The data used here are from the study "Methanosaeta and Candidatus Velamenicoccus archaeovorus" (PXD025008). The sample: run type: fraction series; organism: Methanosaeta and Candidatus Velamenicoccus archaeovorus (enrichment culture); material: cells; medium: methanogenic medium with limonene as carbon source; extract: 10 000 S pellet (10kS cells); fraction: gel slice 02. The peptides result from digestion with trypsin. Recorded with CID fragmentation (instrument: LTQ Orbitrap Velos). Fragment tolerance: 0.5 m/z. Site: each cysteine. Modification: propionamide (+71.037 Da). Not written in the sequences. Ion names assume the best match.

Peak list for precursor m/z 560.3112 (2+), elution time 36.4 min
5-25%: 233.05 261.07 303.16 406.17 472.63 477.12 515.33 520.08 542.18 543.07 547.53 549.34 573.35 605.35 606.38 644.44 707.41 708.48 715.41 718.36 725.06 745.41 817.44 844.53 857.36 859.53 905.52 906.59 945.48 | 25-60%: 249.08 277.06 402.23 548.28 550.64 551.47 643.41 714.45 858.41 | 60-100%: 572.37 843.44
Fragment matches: 303.16 y2 +QR | 402.23 y3 +V | 515.33 y4 +I | 572.37 y5 +G | 643.41 y6 +A | 714.45 y7 +A | 843.44 y8 +E | 277.06 b2 +YL | 406.17 b3 +E | 477.12 b4 +A | 548.28 b5 +A | 605.35 b6 +G | 718.36 b7 +I | 817.44 b8 +V | 945.48 b9 +Q | 249.08 a2 | 551.47 parent-H2O++ | 549.34 b5 M+1 | 573.35 y5 M+1 | 644.44 y6 M+1 | 715.41 y7 M+1 | 844.53 y8 M+1
Interpretation: YLEAAGIVQR
Match probability: 99%
Molecular formula: C50H82N14O15 | Precursor mass error: -0.5 ppm | Matched intensity: 75% | Cleavages seen: 8 of 9 | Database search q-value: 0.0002 | Neutral mass: 1118.608 Da | Residues whose order the peaks leave open: Y1-L2